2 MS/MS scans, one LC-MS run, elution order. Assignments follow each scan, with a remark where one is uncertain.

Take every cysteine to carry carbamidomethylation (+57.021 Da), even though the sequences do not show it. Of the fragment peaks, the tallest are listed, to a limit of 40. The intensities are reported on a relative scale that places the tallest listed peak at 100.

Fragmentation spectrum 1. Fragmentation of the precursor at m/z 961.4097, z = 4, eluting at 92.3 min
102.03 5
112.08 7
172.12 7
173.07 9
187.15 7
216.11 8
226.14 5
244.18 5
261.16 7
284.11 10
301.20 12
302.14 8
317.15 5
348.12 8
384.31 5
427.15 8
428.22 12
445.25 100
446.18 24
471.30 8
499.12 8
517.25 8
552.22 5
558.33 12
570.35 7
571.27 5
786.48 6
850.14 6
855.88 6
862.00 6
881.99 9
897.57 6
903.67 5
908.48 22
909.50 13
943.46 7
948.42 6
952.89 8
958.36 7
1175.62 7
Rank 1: N[Deamidated]GENTANGEENGAHTIANNHTDMM[Oxidation]EVDGDVEIPSNK isolated at M+1
P(correct): 45%
Not ruled out: NGENTANGEEN[Deamidated]GAHTIANNHTDMM[Oxidation]EVDGDVEIPSNK isolated at M+1 [15%]; NGENTAN[Deamidated]GEENGAHTIANNHTDMM[Oxidation]EVDGDVEIPSNK isolated at M+1 [15%]; NGEN[Deamidated]TANGEENGAHTIANNHTDMM[Oxidation]EVDGDVEIPSNK isolated at M+1 [5%]
Protein match: F-box-like/WD repeat-containing protein TBL1XR1 (Tbl1xr1, Q8BHJ5); Location: 126-161
Marked peaks under the best match: 173.07 is b2 | 244.18 is y2-NH3 | 261.16 is y2 | 284.11 is b3-H2O | 348.12 is y3 | 427.15 is y4-H2O | 428.22 is y4-NH3 | 445.25 is y4 | 446.18 is y4 M+1 | 499.12 is b5-H2O | 517.25 is b5 | 558.33 is y5 | 786.48 is y7 | 958.36 is y9

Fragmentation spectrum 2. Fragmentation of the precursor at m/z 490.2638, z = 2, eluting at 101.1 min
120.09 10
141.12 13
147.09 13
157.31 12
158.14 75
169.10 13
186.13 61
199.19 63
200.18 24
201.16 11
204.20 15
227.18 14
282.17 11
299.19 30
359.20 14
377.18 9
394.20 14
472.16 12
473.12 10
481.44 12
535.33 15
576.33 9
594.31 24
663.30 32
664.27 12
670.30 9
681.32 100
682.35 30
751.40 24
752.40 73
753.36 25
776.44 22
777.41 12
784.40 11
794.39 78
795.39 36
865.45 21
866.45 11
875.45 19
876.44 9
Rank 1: NALSSLW[Trp->Kynurenin]GK
P(correct): 90%
Explained intensity: 58%; Bonds covered: 7 of 8; Protein match: Eukaryotic translation initiation factor 3 subunit E (Eif3e, P60229); Location: 164-172
Marked peaks: 147.09 is y1 | 158.14 is a2 | 169.10 is b2-NH3 | 186.13 is b2 or y2-H2O | 204.20 is y2 | 282.17 is b3-NH3 | 299.19 is b3 | 377.18 is y3-NH3 | 394.20 is y3 | 481.44 is parent-H2O^2 | 576.33 is y5-H2O | 594.31 is y5 | 681.32 is y6 | 682.35 is y6 M+1 | 776.44 is b7 or y7-H2O | 794.39 is y7 | 795.39 is y7 M+1 | 865.45 is y8 | 866.45 is y8 M+1

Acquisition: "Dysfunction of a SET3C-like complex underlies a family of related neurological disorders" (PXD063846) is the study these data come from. Biological source: Mus musculus. Digestion enzyme: trypsin. The fragments were produced by HCD. Fragment m/z values are accurate only to about 0.5.